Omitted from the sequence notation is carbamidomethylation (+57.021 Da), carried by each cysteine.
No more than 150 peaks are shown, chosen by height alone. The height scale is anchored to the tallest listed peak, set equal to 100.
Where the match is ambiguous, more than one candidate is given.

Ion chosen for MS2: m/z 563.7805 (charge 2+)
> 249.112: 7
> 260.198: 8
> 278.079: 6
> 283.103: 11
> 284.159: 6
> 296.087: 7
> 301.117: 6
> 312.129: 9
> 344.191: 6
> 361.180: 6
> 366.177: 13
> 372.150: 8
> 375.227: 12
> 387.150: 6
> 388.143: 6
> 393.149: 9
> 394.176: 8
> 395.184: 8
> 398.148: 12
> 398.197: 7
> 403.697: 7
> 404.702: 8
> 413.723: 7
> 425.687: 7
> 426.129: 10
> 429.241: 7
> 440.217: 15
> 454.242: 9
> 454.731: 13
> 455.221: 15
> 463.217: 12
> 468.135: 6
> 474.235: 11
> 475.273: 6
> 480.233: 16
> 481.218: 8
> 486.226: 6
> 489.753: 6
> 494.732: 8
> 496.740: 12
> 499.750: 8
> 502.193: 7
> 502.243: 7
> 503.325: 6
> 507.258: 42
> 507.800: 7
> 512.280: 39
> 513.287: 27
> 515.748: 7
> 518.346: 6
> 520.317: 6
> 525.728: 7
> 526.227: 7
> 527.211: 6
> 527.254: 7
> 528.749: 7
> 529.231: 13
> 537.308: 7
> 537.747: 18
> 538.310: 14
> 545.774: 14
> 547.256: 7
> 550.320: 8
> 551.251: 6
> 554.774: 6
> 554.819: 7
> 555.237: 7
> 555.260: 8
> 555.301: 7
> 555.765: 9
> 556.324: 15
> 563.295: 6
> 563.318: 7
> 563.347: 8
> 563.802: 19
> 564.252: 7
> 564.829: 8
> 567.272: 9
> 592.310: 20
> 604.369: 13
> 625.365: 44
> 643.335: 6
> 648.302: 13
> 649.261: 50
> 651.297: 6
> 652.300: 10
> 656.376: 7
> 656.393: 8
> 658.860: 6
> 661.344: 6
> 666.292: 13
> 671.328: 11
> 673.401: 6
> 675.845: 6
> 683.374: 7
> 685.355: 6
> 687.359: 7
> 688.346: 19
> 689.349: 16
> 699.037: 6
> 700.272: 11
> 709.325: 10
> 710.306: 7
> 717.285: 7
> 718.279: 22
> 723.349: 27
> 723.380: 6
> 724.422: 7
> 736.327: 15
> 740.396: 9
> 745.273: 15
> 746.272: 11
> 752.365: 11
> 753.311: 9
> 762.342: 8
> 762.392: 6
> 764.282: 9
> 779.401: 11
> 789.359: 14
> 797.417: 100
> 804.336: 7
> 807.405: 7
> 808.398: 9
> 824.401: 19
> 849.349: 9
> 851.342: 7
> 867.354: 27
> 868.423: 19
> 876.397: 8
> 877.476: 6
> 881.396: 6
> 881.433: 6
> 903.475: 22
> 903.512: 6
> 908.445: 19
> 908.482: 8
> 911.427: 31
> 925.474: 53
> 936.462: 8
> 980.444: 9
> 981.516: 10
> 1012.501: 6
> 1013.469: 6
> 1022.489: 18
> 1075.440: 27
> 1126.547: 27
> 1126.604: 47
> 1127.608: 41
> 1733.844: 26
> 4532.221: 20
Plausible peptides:
  NSQGDLHDIK 0.99
Mods: none | Mass error: +4.4 ppm | Explained intensity: 26% | Backbone bonds with an ion: 9 of 9 | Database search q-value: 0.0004 | Order taken from the database: none
Marked peaks:
y2+	260.198
int QGD	301.117
b3-H2O+	312.129
int DLH	366.177
y3+	375.227
y8-H2O++	454.242
y8-NH3++	454.731
b5+	502.193
y4+	512.280
y4+ isotope	513.287
precursor-H2O++	554.774
precursor-NH3++	555.260
precursor-NH3++ isotope	555.765
y5+	625.365
y6-NH3+	723.380
y6+	740.396
y7-H2O+	779.401
y7+	797.417
b8-H2O+	849.349
b8+	867.354
y8-NH3+	908.445
y8+	925.474
b9+	980.444
y9+	1012.501
precursor+	1126.547

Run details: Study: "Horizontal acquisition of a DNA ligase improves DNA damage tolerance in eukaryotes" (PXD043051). The biological source of the sample is Adineta vaga. Experimental condition: material: whole animal soluble protein extract. Protein cleavage by trypsin. Analysis was carried out on timsTOF Pro.